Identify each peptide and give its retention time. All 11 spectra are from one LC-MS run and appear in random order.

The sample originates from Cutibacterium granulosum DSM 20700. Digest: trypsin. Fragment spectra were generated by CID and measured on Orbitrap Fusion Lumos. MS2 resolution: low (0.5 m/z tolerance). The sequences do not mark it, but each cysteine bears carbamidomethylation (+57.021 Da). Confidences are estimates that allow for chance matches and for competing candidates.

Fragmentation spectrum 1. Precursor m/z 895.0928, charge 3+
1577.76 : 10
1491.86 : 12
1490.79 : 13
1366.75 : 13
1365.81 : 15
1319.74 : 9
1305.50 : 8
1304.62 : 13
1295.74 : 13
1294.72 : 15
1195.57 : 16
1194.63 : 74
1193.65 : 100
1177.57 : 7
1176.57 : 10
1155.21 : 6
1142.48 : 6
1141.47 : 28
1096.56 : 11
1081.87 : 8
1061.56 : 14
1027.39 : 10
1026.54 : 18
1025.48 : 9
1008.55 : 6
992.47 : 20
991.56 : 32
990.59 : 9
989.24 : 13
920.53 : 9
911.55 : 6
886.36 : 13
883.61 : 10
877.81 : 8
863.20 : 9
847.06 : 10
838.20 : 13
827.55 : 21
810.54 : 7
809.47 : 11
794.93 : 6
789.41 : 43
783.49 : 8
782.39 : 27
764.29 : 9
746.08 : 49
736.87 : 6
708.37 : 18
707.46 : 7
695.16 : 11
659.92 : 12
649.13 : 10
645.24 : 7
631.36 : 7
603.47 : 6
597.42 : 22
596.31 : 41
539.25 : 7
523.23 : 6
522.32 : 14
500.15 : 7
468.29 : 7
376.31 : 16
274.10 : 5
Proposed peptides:
1. TGRDPYVMAPMVATPAESTWFAER, 99%
Peak assignments:
522.32,y4
523.23,y4 13C
659.92,b12^2+
708.37,y5
736.87,b14-H2O^2+
746.08,b14^2+
789.41,b7
809.47,y6
810.54,y6 13C
838.20,y15-H2O^2+
847.06,y15^2+
920.53,b8
991.56,b9
992.47,b9 13C
1008.55,y8-NH3
1025.48,y8
1081.87,b20^2+
1096.56,y9
1155.21,b21^2+
1176.57,y10-NH3 or y21-NH3^2+
1193.65,y10
1194.63,y10 13C
1294.72,y11
1295.74,y11 13C
1365.81,y12
1366.75,y12 13C
1490.79,b14
1491.86,b14 13C
Recorded at 63.8 min

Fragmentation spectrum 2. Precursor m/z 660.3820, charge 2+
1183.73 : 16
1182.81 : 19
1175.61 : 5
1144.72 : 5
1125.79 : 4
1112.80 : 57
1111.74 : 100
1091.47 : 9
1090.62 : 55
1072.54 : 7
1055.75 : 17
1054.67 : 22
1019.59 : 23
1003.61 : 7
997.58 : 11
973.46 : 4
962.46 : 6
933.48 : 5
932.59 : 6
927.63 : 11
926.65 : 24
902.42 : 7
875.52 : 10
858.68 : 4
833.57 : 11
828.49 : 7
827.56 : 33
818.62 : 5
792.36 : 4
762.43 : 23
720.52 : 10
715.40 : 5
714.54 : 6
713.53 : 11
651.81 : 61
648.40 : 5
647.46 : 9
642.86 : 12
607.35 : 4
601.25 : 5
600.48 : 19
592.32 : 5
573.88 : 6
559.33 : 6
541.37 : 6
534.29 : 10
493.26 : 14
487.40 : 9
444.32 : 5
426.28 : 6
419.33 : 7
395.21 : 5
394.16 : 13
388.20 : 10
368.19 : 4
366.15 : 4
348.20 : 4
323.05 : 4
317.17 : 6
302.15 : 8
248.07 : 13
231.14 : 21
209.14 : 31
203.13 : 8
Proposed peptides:
1. HAGGAVNILVAAAR, 99%
Peak assignments:
209.14,b2
248.07,b3-H2O
317.17,y3
323.05,b4
366.15,a5
388.20,y4
394.16,b5
487.40,y5
493.26,b6
600.48,y6
607.35,b7
651.81,prec-H2O^2+
713.53,y7
714.54,y7 13C
720.52,b8
827.56,y8
828.49,y8 13C
833.57,b9
926.65,y9
927.63,y9 13C
932.59,b10
997.58,y10
1003.61,b11
1054.67,y11
1055.75,y11 13C
1111.74,y12
1112.80,y12 13C
1182.81,y13
1183.73,y13 13C
Recorded at 36.4 min

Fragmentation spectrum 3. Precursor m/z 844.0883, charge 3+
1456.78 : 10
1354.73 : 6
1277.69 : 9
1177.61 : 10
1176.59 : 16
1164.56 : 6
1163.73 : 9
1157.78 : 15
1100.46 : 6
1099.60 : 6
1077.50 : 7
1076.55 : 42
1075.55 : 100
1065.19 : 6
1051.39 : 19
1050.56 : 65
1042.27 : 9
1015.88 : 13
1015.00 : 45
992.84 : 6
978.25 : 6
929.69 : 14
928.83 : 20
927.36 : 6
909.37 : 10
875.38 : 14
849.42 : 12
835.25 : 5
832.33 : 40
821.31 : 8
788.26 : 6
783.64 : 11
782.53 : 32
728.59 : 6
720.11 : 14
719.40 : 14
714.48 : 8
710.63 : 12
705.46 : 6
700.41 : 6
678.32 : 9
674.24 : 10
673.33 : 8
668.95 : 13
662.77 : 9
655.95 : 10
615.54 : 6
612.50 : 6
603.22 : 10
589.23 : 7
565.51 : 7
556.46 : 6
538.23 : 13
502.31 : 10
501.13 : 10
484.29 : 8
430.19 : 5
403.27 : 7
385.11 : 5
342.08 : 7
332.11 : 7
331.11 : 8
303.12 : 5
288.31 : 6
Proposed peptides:
1. IHLFTGIPISSSTTPEDMAEDLR, 99%
Peak assignments:
288.31,y2
403.27,y3
538.23,y9^2+
603.22,y5
612.50,b5
668.95,b13-H2O^2+
678.32,b13^2+
719.40,b14-H2O^2+
728.59,b14^2+
782.53,b7
783.64,b7 13C
832.33,y7-NH3 or b16-H2O^2+
849.42,y7
875.38,y16^2+
992.84,b9
1075.55,y9
1076.55,y9 13C
1176.59,y10
1177.61,y10 13C
1277.69,y11
1354.73,b13
Recorded at 66.8 min

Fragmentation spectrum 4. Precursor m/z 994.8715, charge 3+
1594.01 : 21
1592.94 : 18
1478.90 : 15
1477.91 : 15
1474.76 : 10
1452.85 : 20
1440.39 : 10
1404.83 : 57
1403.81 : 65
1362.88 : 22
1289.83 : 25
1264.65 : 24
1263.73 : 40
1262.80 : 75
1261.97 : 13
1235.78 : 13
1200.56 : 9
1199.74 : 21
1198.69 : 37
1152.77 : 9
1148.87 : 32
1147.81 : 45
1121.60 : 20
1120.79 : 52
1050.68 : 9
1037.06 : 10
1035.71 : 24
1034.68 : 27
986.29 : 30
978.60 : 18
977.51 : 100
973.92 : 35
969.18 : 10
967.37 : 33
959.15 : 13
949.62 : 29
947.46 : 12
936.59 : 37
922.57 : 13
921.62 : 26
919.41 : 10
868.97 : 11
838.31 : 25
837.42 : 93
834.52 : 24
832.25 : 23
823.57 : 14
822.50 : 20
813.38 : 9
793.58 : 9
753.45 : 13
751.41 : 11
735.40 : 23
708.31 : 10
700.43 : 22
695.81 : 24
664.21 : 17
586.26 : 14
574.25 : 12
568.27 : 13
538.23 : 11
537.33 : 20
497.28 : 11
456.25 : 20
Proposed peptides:
1. VAERPAVVVLIGGTDDKPAM(ox)IVATTESAR, 99%
Peak assignments:
456.25,b4
735.40,y7
753.45,y14^2+
822.50,b8
834.52,y8
921.62,b9
922.57,b9 13C
947.46,y9
1034.68,b10
1147.81,b11
1148.87,b11 13C
1262.80,y12
1263.73,y12 13C
1362.88,b14
1477.91,b15
1478.90,b15 13C
1592.94,b16
1594.01,b16 13C
Recorded at 52.8 min

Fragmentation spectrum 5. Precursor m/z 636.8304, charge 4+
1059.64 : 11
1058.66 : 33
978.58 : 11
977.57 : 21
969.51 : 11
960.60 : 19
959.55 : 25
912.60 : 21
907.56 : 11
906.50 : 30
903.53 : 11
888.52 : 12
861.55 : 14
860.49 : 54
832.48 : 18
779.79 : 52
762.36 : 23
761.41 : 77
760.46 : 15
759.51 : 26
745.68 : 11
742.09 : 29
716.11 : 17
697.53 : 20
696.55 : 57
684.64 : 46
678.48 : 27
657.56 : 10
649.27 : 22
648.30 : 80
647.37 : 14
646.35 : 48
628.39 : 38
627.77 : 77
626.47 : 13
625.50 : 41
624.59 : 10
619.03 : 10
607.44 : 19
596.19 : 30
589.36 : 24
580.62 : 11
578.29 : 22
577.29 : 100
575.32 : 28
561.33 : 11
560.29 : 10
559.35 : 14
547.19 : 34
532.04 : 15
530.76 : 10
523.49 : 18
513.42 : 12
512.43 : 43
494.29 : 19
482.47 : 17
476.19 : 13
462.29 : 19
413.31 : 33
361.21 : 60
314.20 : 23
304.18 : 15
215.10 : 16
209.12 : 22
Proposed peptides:
1. AHLDRIEQVDGPVHAFLAVDGER, 99%
Peak assignments:
209.12,b2
304.18,y2
361.21,y3
476.19,y4
482.47,b8^2+
532.04,b9^2+
547.19,b15^3+
575.32,y5
589.36,b10^2+
596.19,b16^3+
607.44,y11^2+
646.35,y6
647.37,y6 13C
657.56,b12-H2O^2+ or b18^3+
678.48,a6
684.64,y13^2+
716.11,b13^2+
742.09,y14^2+ or y20^3+
759.51,y7
760.46,y7 13C
779.79,y21^3+
888.52,y8-H2O
906.50,y8
907.56,y8 13C
959.55,y9-H2O
960.60,y9-H2O 13C
977.57,y9
978.58,y9 13C
Recorded at 51.6 min

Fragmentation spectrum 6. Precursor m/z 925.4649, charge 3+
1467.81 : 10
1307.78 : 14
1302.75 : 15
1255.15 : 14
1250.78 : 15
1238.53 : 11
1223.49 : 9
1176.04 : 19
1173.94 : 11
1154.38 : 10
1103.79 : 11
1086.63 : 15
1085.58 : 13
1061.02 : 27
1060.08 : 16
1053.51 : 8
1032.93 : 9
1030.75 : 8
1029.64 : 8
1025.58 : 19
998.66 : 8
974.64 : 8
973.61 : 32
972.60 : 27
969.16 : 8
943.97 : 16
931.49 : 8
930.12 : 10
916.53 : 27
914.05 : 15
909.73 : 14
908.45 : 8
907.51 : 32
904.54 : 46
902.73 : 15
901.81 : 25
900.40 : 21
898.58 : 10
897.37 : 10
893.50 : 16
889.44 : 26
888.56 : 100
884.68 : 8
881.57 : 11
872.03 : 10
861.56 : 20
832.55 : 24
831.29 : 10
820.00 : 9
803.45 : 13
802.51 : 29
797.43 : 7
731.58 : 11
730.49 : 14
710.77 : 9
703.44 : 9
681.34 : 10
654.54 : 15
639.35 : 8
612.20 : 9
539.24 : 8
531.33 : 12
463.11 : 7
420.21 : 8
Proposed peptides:
1. YNM(ox)YQSLHTTVLGPGAHPVEFQIR, 99%
Peak assignments:
654.54,y12^2+
861.56,y16^2+
888.56,y7
889.44,y7 13C
916.53,b7
930.12,y17^2+
943.97,b17^2+
1025.58,y8 or a8
1053.51,b8
1176.04,y21^2+
1250.78,y11
1307.78,y12
1467.81,b12
Recorded at 49.5 min

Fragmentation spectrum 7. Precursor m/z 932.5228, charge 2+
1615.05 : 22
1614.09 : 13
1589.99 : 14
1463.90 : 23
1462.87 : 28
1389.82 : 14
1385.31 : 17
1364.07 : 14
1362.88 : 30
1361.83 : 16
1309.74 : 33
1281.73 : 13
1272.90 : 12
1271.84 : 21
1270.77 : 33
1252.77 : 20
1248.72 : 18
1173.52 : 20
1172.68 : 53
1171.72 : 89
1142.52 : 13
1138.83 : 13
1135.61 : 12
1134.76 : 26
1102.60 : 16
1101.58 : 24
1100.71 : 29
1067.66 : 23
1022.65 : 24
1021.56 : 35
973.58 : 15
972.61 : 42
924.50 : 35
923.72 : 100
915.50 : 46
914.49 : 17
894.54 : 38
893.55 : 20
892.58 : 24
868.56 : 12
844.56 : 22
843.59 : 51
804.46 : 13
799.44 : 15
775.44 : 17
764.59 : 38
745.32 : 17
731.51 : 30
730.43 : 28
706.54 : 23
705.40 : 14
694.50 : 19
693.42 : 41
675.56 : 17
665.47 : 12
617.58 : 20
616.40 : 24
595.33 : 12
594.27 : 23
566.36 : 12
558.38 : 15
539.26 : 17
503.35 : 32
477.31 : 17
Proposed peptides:
1. LHTELVAQELNLNITR, 99%
Peak assignments:
503.35,y4
566.36,a5
594.27,b5
616.40,y5
665.47,a6
693.42,b6
694.50,b6 13C
730.43,y6
764.59,b7
843.59,y7
844.56,y7 13C
892.58,b8
923.72,prec-H2O^2+
972.61,y8
973.58,y8 13C
1021.56,b9
1022.65,b9 13C
1100.71,y9
1101.58,y9 13C
1134.76,b10
1135.61,b10 13C
1171.72,y10
1172.68,y10 13C
1248.72,b11
1252.77,y11-H2O
1270.77,y11
1271.84,y11 13C
1361.83,b12
1614.09,y14
Recorded at 56.2 min

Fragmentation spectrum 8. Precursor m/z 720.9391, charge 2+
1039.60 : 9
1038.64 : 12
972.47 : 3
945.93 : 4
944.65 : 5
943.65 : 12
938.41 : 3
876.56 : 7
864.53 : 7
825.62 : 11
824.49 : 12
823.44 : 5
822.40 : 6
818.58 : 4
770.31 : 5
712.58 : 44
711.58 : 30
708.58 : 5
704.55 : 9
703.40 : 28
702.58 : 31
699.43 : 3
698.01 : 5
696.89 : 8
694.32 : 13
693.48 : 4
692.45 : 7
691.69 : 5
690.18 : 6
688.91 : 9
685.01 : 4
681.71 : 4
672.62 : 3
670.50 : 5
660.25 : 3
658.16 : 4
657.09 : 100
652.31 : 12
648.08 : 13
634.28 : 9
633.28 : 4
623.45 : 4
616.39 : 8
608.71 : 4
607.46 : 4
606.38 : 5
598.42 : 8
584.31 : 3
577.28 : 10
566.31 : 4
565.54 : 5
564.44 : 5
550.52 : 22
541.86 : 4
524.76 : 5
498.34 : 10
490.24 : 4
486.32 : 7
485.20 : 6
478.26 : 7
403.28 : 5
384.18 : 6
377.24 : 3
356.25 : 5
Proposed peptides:
1. LIDRPIRPSFVK, 99%
Peak assignments:
498.34,b4
550.52,y9^2+
577.28,y5 or b5-H2O
648.08,b11^2+
708.58,b6
864.53,b7
943.65,y8
Recorded at 29.3 min

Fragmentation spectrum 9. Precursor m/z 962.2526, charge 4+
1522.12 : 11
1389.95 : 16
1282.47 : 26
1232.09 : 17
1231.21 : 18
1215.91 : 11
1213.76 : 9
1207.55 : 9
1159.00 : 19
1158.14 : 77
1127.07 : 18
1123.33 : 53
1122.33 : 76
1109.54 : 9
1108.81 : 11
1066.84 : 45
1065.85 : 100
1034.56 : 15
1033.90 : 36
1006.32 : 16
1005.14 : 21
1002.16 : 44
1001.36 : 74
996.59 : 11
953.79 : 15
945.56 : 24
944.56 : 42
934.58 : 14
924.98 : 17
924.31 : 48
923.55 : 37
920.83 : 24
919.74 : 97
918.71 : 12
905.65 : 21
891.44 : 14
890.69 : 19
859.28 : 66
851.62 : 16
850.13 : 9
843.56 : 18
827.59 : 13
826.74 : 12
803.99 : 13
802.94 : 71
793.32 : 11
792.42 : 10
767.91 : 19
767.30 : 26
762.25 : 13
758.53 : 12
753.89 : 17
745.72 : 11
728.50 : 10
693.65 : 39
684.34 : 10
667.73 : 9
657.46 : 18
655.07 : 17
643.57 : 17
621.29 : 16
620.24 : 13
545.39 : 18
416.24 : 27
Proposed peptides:
1. KPGKLPGQVYSETFALEYGEETLTVHQDAIKPGSR, 99%
Peak assignments:
416.24,y4
621.29,b6
655.07,y12^2+
657.46,y6
693.65,b13^2+
728.50,y7
826.74,y15^2+
843.56,y8
859.28,b16^2+
905.65,b9
919.74,y17^2+
923.55,b17^2+
1001.36,y18^2+
1005.14,b18^2+
1033.90,b19^2+
1065.85,y19^2+
1122.33,y20^2+
1207.55,y11
1231.21,y22^2+
1389.95,y25^2+
Recorded at 54.0 min

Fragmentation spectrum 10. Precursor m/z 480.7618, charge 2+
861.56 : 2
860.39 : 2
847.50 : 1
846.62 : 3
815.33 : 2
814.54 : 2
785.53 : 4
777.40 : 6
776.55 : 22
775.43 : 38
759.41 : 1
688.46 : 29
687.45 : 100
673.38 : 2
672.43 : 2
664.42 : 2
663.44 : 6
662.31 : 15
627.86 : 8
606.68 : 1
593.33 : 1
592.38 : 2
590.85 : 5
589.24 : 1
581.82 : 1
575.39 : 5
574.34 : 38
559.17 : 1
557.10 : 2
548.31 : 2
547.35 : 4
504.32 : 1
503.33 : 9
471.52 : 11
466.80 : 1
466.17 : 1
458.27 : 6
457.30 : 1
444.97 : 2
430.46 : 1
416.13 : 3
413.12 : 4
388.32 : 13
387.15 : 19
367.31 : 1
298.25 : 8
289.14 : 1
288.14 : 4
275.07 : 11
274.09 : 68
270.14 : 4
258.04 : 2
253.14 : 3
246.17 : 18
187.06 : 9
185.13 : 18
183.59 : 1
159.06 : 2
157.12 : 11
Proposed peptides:
1. SWLADLQK, 99%
Peak assignments:
159.06,imm W
246.17,a2
274.09,b2
387.15,b3
388.32,y3
458.27,b4
503.33,y4
504.32,y4 13C
574.34,y5
575.39,y5 13C
687.45,y6
688.46,y6 13C
814.54,b7
Recorded at 48.2 min

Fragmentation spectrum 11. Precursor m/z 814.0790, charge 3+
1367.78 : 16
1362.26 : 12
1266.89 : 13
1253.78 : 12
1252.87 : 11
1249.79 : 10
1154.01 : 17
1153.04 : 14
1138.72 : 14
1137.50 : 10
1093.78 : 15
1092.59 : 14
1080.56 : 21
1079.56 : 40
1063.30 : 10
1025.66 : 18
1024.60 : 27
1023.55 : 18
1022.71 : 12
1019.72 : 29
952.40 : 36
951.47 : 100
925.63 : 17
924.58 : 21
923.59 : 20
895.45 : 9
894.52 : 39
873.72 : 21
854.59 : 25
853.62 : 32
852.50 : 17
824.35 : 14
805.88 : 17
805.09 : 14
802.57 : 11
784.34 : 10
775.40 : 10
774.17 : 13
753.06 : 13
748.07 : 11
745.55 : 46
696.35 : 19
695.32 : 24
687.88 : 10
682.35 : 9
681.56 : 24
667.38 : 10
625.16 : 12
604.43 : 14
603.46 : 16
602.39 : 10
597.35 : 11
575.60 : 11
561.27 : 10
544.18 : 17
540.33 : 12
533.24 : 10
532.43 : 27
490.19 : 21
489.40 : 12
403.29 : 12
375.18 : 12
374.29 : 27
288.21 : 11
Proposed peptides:
1. AERPYQALYGVIQGAQYEDLR, 99%
Peak assignments:
288.21,y2
403.29,y3
532.43,y4
533.24,y4 13C
575.60,b10^2+
625.16,b11^2+
681.56,b12^2+
695.32,y5
745.55,b13^2+ or b6
774.17,b14^2+
873.72,b16^2+
894.52,y7
895.45,y7 13C
951.47,y8
952.40,y8 13C
1019.72,b18^2+
1079.56,y9
1080.56,y9 13C
1092.59,b9
Recorded at 61.8 min